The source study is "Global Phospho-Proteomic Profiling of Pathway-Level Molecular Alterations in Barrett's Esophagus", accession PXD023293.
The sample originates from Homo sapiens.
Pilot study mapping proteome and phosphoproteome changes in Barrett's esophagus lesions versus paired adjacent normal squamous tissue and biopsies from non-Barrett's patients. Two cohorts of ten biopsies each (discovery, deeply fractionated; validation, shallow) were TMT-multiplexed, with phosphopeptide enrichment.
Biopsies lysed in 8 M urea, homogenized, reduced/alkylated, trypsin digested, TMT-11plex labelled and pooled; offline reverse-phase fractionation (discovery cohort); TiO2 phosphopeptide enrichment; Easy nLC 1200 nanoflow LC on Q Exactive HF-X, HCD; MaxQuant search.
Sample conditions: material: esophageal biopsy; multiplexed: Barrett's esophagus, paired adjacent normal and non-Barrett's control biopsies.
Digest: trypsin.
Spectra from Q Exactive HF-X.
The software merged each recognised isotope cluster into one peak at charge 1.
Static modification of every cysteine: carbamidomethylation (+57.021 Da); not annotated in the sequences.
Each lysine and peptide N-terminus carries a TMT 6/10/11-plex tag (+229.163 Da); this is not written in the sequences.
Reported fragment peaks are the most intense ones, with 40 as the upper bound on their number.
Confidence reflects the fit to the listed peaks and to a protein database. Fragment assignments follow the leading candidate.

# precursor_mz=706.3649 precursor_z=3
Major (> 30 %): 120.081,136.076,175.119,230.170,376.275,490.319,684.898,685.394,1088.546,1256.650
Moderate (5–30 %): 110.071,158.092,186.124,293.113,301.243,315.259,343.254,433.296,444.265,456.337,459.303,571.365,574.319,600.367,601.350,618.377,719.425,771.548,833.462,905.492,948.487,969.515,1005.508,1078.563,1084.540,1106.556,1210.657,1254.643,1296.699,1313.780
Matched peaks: y1+ = 376.275; y2+ = 433.296; y3+ = 490.319; y4+ = 618.377; y5+ = 719.425; b1+ = 343.254; b2+ = 456.337; b3+ = 571.365; b5+ = 833.462; b6+ = 948.487; b7+ = 1005.508; b8+ = 1106.556; y4-H2O+ = 600.367; y4-NH3+ = 601.350; b8-H2O+ = 1088.546; a1+ = 315.259; a8+ = 1078.563; YE internal = 293.113; imm F = 120.081; imm Y = 136.076; intact tag = 230.170
First choice: LLDDFDGTYETQGGK
How sure: 0.99
Modifications: only the fixed ones | Theoretical neutral mass: 2116.0730 Da | Mass error: -0.1 ppm | Matched intensity: 59% | Bond coverage: 12 of 14 | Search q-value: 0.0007 | Source protein: Ephrin type-A receptor 1 (EPHA1, P21709) | Location: 773-787 | Taxon: Homo sapiens | Measured neutral mass: 2116.073 Da | Stretches of unproven order: D4-F5, Y9-E10